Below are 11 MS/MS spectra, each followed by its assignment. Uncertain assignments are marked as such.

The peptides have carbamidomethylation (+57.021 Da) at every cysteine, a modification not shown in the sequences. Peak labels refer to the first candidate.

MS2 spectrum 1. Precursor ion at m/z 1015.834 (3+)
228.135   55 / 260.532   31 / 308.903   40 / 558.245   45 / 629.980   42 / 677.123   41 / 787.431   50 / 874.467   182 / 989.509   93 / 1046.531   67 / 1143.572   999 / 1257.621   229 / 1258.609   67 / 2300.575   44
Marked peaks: y8 (787.431); y9 (874.467); y10 (989.509); y11 (1046.531); y12 (1143.572); y13 (1257.621); b2 (228.135); b5 (558.245)
Best candidate: NLDQSGIQSFIQTDAAVNPGN[+0.9840]SGGALVNTR [90%]
Chemical formula: C127H205N39O48 | Bonds covered: 8 of 29

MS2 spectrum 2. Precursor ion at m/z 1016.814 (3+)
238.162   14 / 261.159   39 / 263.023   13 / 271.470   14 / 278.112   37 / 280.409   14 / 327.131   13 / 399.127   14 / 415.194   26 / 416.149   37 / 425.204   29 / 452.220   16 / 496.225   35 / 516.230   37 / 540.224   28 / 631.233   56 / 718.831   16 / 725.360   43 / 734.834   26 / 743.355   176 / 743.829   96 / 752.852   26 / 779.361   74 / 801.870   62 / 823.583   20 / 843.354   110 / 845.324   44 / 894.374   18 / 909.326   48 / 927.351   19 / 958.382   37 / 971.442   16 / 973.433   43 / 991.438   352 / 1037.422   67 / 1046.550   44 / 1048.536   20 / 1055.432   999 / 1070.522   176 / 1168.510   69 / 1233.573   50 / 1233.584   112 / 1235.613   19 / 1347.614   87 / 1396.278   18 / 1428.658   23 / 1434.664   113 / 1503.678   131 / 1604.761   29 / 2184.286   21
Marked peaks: y3 (425.204); y4 (540.224); y7 (843.354); y8 (958.382); y9 (1055.432); y10 (1168.510); y12 (1428.658); b6 (415.194); b10 (743.355); b13 (971.442); b14 (1070.522); b15 (1233.584); b16 (1347.614); b17 (1434.664); y7-CH4SO (779.361); y9-CH4SO (991.438); y9-H2O (1037.422); b10-H2O (725.360); b18-H2O (1503.678); internal FL (261.159); internal YN (278.112)
Best candidate: GAGASATGGIGGNVYNSSVFLLPN[+0.9840]GM[+15.9949]VDYDK [90%]
Chemical formula: C132H202N34O47S | Bonds covered: 14 of 30 | Protein's organism: Flavobacterium johnsoniae

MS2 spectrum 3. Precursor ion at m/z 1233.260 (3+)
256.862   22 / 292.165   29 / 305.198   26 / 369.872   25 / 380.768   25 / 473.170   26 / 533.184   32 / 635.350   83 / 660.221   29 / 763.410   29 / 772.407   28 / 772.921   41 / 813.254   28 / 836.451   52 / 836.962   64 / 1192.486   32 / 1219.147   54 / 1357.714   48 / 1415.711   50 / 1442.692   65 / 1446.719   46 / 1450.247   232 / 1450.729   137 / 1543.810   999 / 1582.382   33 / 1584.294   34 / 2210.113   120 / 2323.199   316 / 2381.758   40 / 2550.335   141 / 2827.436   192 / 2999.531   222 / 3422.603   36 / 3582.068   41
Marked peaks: y5 (635.350); y6 (763.410); y14 (1543.810); y14++ (772.407); y15++ (836.451); y19 (2210.113); y20 (2323.199); y22 (2550.335); y24 (2827.436); y26 (2999.531); b6 (533.184); internal YK (292.165)
Best candidate: STDGGDYTANYNIINNFYKPGPVTDLTQPISYR via the M+3 peak [50%]; alternatively STDGGDYTANYN[+0.9840]IINNFYKPGPVTDLTQPISYR via the M+2 peak [10%]; alternatively STDGGDYTANYNIINN[+0.9840]FYKPGPVTDLTQPISYR via the M+2 peak [10%]; alternatively STDGGDYTANYNIIN[+0.9840]NFYKPGPVTDLTQPISYR via the M+2 peak [10%]
Deamidation and a 13C precursor both add about 1 Da.

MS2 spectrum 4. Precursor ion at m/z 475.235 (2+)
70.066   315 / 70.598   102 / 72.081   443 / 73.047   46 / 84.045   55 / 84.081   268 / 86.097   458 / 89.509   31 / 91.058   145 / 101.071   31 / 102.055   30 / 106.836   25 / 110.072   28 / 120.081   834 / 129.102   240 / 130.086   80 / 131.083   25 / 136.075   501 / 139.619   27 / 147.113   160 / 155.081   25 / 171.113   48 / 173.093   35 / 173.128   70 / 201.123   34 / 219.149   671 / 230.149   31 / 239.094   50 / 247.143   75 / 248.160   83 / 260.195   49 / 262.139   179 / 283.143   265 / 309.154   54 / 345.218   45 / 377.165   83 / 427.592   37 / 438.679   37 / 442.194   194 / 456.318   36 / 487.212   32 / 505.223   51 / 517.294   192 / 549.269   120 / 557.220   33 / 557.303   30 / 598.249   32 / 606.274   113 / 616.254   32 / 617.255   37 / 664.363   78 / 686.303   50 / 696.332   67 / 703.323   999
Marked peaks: y1 (147.113); y2 (262.139); y3 (377.165); y4 (505.223); y5 (606.274); y6 (703.323); b2 (247.143); y1-H2O (129.102); y1-NH3 (130.086); y4-H2O (487.212); y6-NH3 (686.303); a2 (219.149); internal PTQN[+0.9840] (442.194); internal PTQN[+0.9840]D (557.220); immonium P (70.066); immonium V (72.081); immonium Q-NH3 (84.045); immonium K-NH3 (84.081); immonium Q (101.071); immonium F (120.081)
Best candidate: VFPTQN[+0.9840]DK [98%]
Chemical formula: C42H64N10O15 | Bonds covered: 6 of 7 | Protein's organism: Flavobacterium johnsoniae

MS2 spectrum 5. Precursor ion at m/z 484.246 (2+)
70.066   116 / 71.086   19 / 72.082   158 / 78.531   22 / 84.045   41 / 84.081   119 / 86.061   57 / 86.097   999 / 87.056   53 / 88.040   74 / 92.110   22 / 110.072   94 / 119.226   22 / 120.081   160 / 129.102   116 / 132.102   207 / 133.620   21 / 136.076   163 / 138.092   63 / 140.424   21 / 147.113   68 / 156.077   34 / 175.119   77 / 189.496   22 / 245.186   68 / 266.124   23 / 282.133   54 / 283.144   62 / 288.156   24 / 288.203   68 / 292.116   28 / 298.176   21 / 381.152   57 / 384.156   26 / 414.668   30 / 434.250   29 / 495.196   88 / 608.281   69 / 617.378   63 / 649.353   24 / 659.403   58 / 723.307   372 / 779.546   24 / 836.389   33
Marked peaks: y1 (132.102); y2 (245.186); b2 (266.124); b3 (381.152); b4 (495.196); b5 (608.281); b6 (723.307); b7 (836.389); immonium Q-NH3 (84.045); immonium L/I (86.097); immonium N (87.056); immonium D (88.040); immonium H (110.072)
Best candidate: HQDNLDLL [99%]
Chemical formula: C41H66N12O15 | Bonds covered: 6 of 7 | Specificity: one end was not made by the enzyme

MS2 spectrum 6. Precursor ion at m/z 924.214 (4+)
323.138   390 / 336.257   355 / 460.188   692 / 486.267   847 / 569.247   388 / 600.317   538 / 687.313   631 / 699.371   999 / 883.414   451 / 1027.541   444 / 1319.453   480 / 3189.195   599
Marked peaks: y4 (486.267); y5 (600.317); y6 (699.371); y9 (1027.541); b4 (460.188); b7 (687.313)
Best candidate: CDIAVGAPLNSAPTQQVQTTQAQTGQTVQVNPNQK via the M+1 peak [60%]

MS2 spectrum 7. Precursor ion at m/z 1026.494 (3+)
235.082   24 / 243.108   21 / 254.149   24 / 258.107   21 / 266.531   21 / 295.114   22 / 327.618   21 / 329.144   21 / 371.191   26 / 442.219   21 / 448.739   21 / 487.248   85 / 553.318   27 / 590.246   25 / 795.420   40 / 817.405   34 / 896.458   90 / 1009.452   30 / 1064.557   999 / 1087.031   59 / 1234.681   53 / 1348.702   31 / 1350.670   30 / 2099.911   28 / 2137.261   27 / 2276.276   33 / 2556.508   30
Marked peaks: y4 (553.318); y7 (795.420); y8++ (448.739); y10 (1064.557); y13 (1348.702); b4 (371.191); internal GNA (243.108)
Best candidate: AALDAGAATFM[+15.9949]NSFN[+0.9840]DINGIPATGNAHLQR via the M+2 peak [25%]; alternatively AALDAGAATFM[+15.9949]N[+0.9840]SFNDINGIPATGNAHLQR via the M+2 peak [25%]; alternatively AALDAGAATFM[+15.9949]NSFNDIN[+0.9840]GIPATGNAHLQR via the M+2 peak [5%]

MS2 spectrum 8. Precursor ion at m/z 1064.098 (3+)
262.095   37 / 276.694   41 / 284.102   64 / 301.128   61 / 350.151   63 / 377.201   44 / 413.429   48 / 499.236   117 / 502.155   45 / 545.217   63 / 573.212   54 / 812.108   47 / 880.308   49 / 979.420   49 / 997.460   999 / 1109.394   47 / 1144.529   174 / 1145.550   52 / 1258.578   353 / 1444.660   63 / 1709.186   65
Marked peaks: y3 (377.201); y8 (997.460); y8++ (499.236); y9 (1144.529); y10 (1258.578); y11 (1444.660); b5 (573.212); a5 (545.217); internal WN (301.128); internal YW (350.151)
Best candidate: NVDDEPCDYTNEEYWNFPSWSYTEK via the M+2 peak [80%]; alternatively NVDDEPCDYTN[+0.9840]EEYWNFPSWSYTEK via the M+1 peak [10%]
Deamidation and a 13C precursor both add about 1 Da.
Protein's organism: Flavobacterium johnsoniae

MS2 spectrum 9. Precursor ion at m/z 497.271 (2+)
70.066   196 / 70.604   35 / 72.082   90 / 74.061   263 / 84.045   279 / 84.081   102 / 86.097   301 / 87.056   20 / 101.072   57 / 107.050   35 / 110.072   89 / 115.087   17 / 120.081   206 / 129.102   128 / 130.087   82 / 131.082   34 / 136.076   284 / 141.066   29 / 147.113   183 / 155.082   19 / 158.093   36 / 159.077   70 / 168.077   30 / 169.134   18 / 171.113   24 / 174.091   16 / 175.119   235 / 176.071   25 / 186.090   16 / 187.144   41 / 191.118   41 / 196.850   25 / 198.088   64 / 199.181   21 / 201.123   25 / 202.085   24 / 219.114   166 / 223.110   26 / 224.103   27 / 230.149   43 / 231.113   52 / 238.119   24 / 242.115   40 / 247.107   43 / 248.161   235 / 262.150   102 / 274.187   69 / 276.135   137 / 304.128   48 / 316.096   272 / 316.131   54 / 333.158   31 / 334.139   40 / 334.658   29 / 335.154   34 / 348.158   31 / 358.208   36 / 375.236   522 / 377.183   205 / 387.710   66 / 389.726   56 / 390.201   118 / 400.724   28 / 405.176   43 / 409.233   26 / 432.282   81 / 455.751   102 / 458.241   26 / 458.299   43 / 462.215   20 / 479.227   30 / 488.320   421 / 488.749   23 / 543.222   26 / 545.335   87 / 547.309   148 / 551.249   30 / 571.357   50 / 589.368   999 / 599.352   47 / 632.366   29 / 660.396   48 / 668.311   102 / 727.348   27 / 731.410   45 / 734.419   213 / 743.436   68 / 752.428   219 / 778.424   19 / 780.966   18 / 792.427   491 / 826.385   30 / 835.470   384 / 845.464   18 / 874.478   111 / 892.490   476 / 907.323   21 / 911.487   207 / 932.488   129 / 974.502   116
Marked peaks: y1 (175.119); y2 (274.187); y3 (375.236); y4 (488.320); y5 (589.368); y6 (752.428); y7 (835.470); y8 (892.490); b2 (159.077); b3 (242.115); b4 (405.176); y1-NH3 (158.093); y3-NH3 (358.208); y5-H2O (571.357); y6-H2O (734.419); y7-H2O++ (409.233); y8-H2O (874.478); b2-H2O (141.066); b3-H2O (224.103); a1 (74.061); a2 (131.082); a4 (377.183); internal TV (201.123); internal T[-18.0106]Y-CO (219.114); internal T[-18.0106]Y (247.107); internal GT[-18.0106]Y (304.128); internal T[-18.0106]YT (348.158); immonium V (72.082); immonium L/I (86.097); immonium Y (136.076)
Best candidate: TGT[-18.0106]YTITVR [90%]
Chemical formula: C44H72N12O14 | Bonds covered: 8 of 8 | Protein's organism: Flavobacterium johnsoniae

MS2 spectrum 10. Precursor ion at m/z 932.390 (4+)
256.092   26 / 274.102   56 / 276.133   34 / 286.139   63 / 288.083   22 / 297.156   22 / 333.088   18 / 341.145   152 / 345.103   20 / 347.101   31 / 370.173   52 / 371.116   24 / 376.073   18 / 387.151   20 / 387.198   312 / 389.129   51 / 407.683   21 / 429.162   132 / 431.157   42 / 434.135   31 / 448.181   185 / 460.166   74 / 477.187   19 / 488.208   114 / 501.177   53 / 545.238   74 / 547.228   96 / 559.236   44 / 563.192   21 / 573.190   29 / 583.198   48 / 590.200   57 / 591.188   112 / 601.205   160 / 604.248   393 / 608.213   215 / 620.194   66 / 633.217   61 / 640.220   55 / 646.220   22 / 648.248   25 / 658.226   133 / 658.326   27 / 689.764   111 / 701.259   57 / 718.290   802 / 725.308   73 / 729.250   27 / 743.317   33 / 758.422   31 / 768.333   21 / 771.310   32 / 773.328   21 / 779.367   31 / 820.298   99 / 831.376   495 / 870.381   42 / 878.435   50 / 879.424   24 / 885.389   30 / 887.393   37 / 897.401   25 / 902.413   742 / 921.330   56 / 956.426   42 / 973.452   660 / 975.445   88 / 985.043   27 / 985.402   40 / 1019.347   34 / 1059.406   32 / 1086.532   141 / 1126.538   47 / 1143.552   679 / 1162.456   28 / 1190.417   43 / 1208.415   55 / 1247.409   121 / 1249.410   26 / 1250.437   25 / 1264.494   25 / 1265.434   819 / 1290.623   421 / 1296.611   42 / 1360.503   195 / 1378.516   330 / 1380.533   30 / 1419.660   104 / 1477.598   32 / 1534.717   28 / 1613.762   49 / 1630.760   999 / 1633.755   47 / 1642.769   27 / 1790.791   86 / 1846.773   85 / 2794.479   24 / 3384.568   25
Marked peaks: y3 (387.198); y4 (547.228); y5 (604.248); y6 (718.290); y7 (831.376); y8 (902.413); y9 (973.452); y10 (1086.532); y11 (1143.552); y12 (1290.623); y13 (1419.660); y15 (1630.760); y16 (1790.791); b2 (276.133); b4 (448.181); b5 (608.213); b7 (820.298); b8 (921.330); b11 (1208.415); b12 (1265.434); b13 (1378.516); b14 (1477.598); y3-NH3 (370.173); y6-NH3 (701.259); y7-NH3++ (407.683); y8-NH3 (885.389); y9-NH3 (956.426); y11-NH3 (1126.538); y16-NH3++ (887.393); b4-NH3 (431.157); b5-H2O (590.200); b5-NH3 (591.188); b9-NH3 (1019.347); b13-H2O (1360.503); internal TDG-H2O (256.092); internal TDG (274.102); internal DGI (286.139); internal DGD (288.083); internal N[+0.9840]GC (333.088); internal PNE (341.145); internal DGDG (345.103); internal DAC (347.101); internal DTDG (389.129); internal PDTD (429.162); internal SDAC (434.135); internal CPNE (501.177); internal PNEFG (545.238); internal PDTDGD (601.205)
Best candidate: QFN[+0.9840]GCPDTDGDGIVDASDACPNEFGLAALNGCPDR [95%]
Chemical formula: C152H228N44O60S3 | Bonds covered: 22 of 34 | Protein's organism: Flavobacterium johnsoniae

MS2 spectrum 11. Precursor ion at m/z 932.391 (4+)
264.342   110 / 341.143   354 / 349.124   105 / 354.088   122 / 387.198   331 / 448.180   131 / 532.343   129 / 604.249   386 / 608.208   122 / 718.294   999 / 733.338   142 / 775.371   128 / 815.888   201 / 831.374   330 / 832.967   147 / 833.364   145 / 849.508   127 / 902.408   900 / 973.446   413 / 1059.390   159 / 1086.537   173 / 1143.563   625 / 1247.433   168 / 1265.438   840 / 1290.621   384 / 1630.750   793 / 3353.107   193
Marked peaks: y3 (387.198); y5 (604.249); y6 (718.294); y7 (831.374); y8 (902.408); y9 (973.446); y10 (1086.537); y11 (1143.563); y12 (1290.621); y15 (1630.750); y15++ (815.888); b4 (448.180); b5 (608.208); b12 (1265.438); b12-H2O (1247.433); internal PNE (341.143)
Best candidate: QFN[+0.9840]GCPDTDGDGIVDASDACPNEFGLAALNGCPDR [60%]; alternatively Q[+0.9840]FNGCPDTDGDGIVDASDACPNEFGLAALNGCPDR [25%]
Localization is not certain.
Protein's organism: Flavobacterium johnsoniae

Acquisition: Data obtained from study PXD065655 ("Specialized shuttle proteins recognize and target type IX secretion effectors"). Species sampled: Flavobacterium johnsoniae. Cells cross-linked with DSSO, lysed in DDM, anti-GFP agarose pull-down, short SDS-PAGE stacking, in-gel trypsin digest; nanoLC C18 50 cm, Q Exactive Plus, data-dependent top-10 HCD, label-free quantification. Proteins were subjected to digestion with trypsin. Instrument = Q Exactive Plus. The peak lists were processed by MaxQuant, which moves fragments of known charge to their 1+ m/z.